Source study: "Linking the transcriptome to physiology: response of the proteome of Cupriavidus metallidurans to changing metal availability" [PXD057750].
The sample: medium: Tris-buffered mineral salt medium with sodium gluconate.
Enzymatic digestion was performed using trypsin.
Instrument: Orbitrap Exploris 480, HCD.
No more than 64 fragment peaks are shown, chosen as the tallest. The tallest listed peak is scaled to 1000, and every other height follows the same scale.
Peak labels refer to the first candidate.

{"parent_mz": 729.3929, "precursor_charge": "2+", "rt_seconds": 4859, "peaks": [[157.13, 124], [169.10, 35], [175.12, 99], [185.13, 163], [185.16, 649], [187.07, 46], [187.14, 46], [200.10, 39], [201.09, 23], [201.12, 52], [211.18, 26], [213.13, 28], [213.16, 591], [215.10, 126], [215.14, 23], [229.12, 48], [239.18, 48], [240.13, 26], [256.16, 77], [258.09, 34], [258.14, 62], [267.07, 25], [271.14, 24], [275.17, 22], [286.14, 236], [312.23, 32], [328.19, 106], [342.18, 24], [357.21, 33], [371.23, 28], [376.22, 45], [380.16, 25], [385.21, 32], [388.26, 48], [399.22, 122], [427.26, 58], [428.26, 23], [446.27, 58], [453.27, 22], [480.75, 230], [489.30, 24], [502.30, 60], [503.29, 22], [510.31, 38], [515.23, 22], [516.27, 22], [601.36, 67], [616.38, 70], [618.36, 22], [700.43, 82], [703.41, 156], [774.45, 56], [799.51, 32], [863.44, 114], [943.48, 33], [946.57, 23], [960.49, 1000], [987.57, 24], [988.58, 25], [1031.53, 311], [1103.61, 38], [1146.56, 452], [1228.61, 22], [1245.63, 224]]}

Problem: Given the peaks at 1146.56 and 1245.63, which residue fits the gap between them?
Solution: The difference is 99.07, which corresponds to valine (V), residue mass 99.07.

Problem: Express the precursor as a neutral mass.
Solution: By the relation M = (m/z − 1.00728) × 2, M is 1456.771 Da.

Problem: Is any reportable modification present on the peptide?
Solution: Yes, it has carbamidomethylation on C7.

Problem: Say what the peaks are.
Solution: 175.12 is y1 +R, 446.27 is y4 +GTL, 616.38 is y6 +GL, 703.41 is y7 +S, 863.44 is y8 +C[Carbamidomethyl], 960.49 is y9 +P, 480.75 is y9^2+, 1031.53 is y10 +A, 516.27 is y10^2+, 1146.56 is y11 +D, 1245.63 is y12 +V, 213.16 is b2 +VL, 312.23 is b3 +V, 427.26 is b4 +D, 428.26 is y4-H2O, 943.48 is y9-NH3, 1228.61 is y12-NH3, 185.16 is a2, 169.10 is int(AP), 187.07 is int(DA), 187.14 is int(TL-CO), 215.10 is int(VD), 215.14 is int(TL), 240.13 is int(SGL-H2O), 258.09 is int(PC[Carbamidomethyl]), 258.14 is int(SGL), 286.14 is int(VDA), 328.19 is int(LVD), 399.22 is int(LVDA), 515.23 is int(PC[Carbamidomethyl]SGL)

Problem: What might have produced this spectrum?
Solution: VLVDAPC[Carbamidomethyl]SGLGTLR [firm, 99%]

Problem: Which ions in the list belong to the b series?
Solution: b2, b3 and b4.

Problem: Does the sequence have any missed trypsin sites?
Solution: It has none.